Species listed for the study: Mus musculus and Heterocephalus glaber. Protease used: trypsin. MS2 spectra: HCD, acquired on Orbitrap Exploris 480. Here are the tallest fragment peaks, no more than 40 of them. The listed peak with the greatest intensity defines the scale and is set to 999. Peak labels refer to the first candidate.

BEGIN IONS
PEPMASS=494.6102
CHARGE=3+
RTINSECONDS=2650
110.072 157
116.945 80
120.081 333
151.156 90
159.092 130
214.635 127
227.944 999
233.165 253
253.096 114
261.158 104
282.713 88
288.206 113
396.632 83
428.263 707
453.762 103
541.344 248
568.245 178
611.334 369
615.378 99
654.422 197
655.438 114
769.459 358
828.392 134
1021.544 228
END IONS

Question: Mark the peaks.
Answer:
* 110.072 = imm H
* 120.081 = imm F
* 214.635 = y4^2
* 233.165 = a2
* 253.096 = int DH
* 261.158 = b2
* 428.263 = y4
* 453.762 = y8^2
* 541.344 = y5
* 611.334 = y11^2
* 654.422 = y6
* 769.459 = y7
* 828.392 = b7
* 1021.544 = y9

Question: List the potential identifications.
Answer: IFTVDHDLLPVGR (firm)